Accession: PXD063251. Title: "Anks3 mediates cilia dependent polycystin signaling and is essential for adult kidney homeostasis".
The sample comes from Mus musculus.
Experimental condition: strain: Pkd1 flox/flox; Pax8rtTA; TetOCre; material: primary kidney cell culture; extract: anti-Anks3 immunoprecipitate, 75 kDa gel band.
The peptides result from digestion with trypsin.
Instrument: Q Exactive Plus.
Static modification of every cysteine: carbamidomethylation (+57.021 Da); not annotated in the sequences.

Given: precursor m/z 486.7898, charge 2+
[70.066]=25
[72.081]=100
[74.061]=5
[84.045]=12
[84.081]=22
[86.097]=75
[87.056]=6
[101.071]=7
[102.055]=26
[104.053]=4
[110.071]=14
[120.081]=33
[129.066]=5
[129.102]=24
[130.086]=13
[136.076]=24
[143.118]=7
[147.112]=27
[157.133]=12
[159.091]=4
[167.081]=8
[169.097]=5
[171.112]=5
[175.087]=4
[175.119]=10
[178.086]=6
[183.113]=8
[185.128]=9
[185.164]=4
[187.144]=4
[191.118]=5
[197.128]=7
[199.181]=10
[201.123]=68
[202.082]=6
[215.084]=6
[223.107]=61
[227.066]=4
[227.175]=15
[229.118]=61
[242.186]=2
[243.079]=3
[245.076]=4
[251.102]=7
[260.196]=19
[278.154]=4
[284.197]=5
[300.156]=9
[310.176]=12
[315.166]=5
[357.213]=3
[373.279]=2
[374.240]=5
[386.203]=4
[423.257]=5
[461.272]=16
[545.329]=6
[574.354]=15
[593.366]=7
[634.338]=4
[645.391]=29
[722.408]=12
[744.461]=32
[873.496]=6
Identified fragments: V immonium (72.081) | L/I immonium (86.097) | a2 (201.123) | b2 (229.118) | y7 (744.461) | y6 (645.391) | y1 (147.112) | E immonium (102.055) | y1-H2O (129.102) | K-NH3 immonium (84.081) | y2 (260.196) | y4 (461.272) | y5 (574.354) | y1-NH3 (130.086) | internal AL-CO (157.133) | b3-H2O (310.176) | E-H2O immonium (84.045) | internal AL (185.128) | internal EVA (300.156) | internal VA-CO (143.118) | N immonium (87.056) | internal SN (202.082) | y8 (873.496) | internal VA (171.112) | y3 (374.240) | internal LSN (315.166) | internal VAL (284.197) | internal ALSN (386.203) | y3-NH3 (357.213) | y2-H2O (242.186)
Best candidate: VEVALSNIK [0.99]
Error: -0.1 ppm | Explained intensity: 66% | Protein match: Inhibitor of nuclear factor kappa-B kinase subunit alpha (Chuk, Q60680) | Protein positions: 625-633 | Species: Mus musculus